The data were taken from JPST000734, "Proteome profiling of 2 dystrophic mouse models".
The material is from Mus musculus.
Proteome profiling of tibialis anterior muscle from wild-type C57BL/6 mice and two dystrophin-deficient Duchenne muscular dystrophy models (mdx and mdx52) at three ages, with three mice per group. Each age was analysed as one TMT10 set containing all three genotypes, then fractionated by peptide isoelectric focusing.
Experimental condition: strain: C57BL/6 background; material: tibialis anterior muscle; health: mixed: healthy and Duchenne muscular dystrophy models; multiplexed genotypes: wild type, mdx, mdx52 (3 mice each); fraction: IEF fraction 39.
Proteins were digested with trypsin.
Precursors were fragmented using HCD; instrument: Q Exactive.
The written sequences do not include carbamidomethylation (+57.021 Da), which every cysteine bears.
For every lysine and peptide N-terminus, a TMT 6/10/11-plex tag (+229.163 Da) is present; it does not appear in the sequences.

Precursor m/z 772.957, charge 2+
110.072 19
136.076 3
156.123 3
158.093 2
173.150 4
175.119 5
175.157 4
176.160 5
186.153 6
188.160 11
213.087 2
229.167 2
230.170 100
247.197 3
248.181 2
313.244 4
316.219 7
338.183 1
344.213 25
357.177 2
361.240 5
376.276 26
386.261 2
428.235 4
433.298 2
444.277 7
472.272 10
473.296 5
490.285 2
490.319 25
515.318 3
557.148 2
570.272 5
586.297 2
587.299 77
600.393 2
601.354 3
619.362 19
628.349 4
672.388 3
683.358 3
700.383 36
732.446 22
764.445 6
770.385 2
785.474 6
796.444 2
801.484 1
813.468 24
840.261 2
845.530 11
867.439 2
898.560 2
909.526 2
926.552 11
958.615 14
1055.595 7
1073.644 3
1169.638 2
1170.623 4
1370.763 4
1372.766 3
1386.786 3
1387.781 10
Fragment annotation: 376.276 is y1; 490.319 is y2; 619.362 is y3; 732.446 is y4; 845.530 is y5; 958.615 is y6; 1073.644 is y7; 601.354 is y8 2+; 344.213 is b1; 472.272 is b2; 587.299 is b3; 700.383 is b4; 813.468 is b5; 926.552 is b6; 1055.595 is b7; 1169.638 is b8; 473.296 is y2-NH3; 570.272 is b3-NH3; 683.358 is b4-NH3; 796.444 is b5-NH3; 909.526 is b6-NH3; 316.219 is a1; 444.277 is a2; 672.388 is a4; 785.474 is a5; 898.560 is a6; 764.445 is precursor-NH3 2+; 357.177 is int. QDL; 230.170 is intact tag
Candidates, best first:
- NQDLILENK (99%)
Modified residues: only the fixed ones
Formula: C62[13C]8H119N15[15N]2O21
Bonds covered: 8 of 8
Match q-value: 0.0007
Residues whose order the peaks leave open: none